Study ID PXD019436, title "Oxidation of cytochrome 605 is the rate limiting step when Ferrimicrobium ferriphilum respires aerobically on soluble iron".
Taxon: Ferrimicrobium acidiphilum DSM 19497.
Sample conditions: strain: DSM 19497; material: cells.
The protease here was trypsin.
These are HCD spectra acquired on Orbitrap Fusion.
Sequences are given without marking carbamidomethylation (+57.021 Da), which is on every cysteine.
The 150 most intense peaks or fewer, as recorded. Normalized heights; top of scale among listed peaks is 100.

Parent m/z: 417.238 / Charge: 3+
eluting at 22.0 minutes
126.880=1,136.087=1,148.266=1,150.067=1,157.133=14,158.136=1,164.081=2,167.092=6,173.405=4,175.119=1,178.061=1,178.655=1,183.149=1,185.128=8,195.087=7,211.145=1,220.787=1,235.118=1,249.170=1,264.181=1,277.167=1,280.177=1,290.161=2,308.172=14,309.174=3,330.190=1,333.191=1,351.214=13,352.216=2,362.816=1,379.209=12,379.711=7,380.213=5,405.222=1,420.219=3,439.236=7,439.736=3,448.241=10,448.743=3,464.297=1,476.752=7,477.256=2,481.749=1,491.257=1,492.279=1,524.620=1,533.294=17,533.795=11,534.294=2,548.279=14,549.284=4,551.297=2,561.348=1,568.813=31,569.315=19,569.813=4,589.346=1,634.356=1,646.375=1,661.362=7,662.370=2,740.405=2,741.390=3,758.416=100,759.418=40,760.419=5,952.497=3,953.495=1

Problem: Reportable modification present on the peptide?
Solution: Modifications to report: none.

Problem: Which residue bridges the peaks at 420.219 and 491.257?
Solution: The observed gap, 71.038, agrees with the residue mass of alanine (A), 71.037.

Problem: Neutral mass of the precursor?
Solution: Subtract 1.00728 from the m/z and multiply the result by 3: 1248.692 Da.

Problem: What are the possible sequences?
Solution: IALGHPLGASGTR (confidence 99%)

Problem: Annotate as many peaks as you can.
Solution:
758.416: y8+
759.418: y8+ 13C
568.813: y12++
569.315: y12++ 13C
533.294: y11++
157.133: a2+
548.279: y6+
308.172: internal-LGH
379.209: internal-ALGH
533.795: y11++ 13C
448.241: y9++
185.128: b2+
661.362: y7+
439.236: y9-H2O++
195.087: internal-GH
476.752: y10++
167.092: internal-GH-CO
760.419: y8+ 13C2
380.213: internal-ALGH 13C
569.813: y12++ 13C2
549.284: y6+ 13C
448.743: y9++ 13C
420.219: y4+
439.736: y9-H2O++ 13C
952.497: y10+
309.174: internal-LGH 13C
741.390: y8-NH3+
662.370: y7+ 13C
477.256: y10++ 13C
740.405: y8-H2O+
534.294: y11++ 13C2
183.149: internal-PL-CO
491.257: y5+
175.119: y1+
235.118: internal-HP
561.348: a6+
211.145: internal-PL
405.222: internal-LGHP
953.495: y10+ 13C
589.346: b6+
333.191: y3+
158.136: a2+ 13C

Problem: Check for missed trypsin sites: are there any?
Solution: Missed sites: 0.

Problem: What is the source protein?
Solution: Beta-ketoadipyl-CoA thiolase (pcaF1, A0A0D8FWB8), residues 343 to 355.